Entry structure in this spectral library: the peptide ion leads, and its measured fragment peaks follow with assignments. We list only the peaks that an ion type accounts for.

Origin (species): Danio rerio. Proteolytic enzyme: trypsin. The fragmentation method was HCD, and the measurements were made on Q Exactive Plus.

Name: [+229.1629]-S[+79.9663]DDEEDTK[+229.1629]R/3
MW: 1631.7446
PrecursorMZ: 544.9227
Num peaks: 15
102.055 5 Imm-E
112.087 7 Imm-R-17
158.092 5 y1-17
175.118 23 y1
230.169 15 whole tag
317.214 39 y3^2
374.727 8 y4^2
439.251 9 y5^2
503.769 21 y6^2
512.260 100 parent-98^3
529.244 7 b3-98
538.916 14 parent-18^3
561.282 12 y7^2
627.219 5 b3
902.350 5 b6-98
How sure: confident

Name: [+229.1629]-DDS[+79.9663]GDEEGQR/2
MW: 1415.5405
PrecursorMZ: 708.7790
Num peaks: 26
102.055 2 Imm-E
112.087 3 Imm-R-17
158.092 1 y1-17
175.119 9 y1
186.087 2 int(GQ)
230.170 3 whole tag
343.171 2 y3-17
345.195 4 b1
360.198 7 y3
460.222 7 b2
489.240 3 y4
529.242 7 b3-98
600.272 2 y5-18
618.282 10 y5
659.786 100 parent-98^2
699.767 5 parent-18^2
701.291 6 b5-98
790.329 5 y7
799.268 2 b5
830.333 3 b6-98
859.352 4 y8-98
928.309 2 b6
959.376 4 b7-98
974.370 3 y9-98
1057.353 2 b7
1144.446 2 b9-98
How sure: confident

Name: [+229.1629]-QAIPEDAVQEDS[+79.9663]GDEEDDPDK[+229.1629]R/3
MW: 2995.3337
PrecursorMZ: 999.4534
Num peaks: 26
175.118 16 y1
230.169 22 whole tag
266.691 100 y2^2
330.233 5 a1
342.127 5 int(PED)
358.227 12 b1
372.730 93 y4^2
429.264 27 b2
430.242 18 y5^2
514.353 7 a3
532.374 14 y2
542.347 46 b3
607.791 4 y8-18^2
616.798 16 y8^2
702.822 7 y10^2
737.330 9 y11-98^2
744.451 15 y4
786.326 4 y11^2
794.845 4 y12-98^2
883.469 13 b6
954.503 9 b7
966.788 85 parent-98^3
993.772 5 parent-17^3
1008.451 7 y16-98^2
1053.569 8 b8
1179.007 17 y19-98^2
How sure: confident

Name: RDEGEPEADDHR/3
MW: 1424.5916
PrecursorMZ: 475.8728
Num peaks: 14
102.055 24 Imm-E
110.071 14 Imm-H
112.087 14 Imm-R-17
175.118 42 y1
312.176 100 y2
401.176 12 b3
427.204 18 y3
458.197 42 b4
542.230 14 y4
559.245 42 a5
587.239 92 b5
613.265 38 y5
742.309 19 y6
813.331 10 b7
How sure: confident

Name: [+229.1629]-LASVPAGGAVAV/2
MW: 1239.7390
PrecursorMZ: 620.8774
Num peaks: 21
118.086 6 y1
141.101 6 int(PA-28)
169.096 11 int(PA)
171.112 14 y2-18
189.123 15 y2
226.118 21 int(PAG)
230.169 26 whole tag
283.139 30 int(PAGG)
315.258 5 a1
343.253 6 b1
354.176 12 int(PAGGA)
473.326 8 a3
483.309 5 b3-18
501.321 19 b3
572.394 9 a4
582.379 21 b4-18
600.389 100 b4
768.479 8 b6
882.520 28 b8
925.559 7 a9
953.557 47 b9
How sure: confident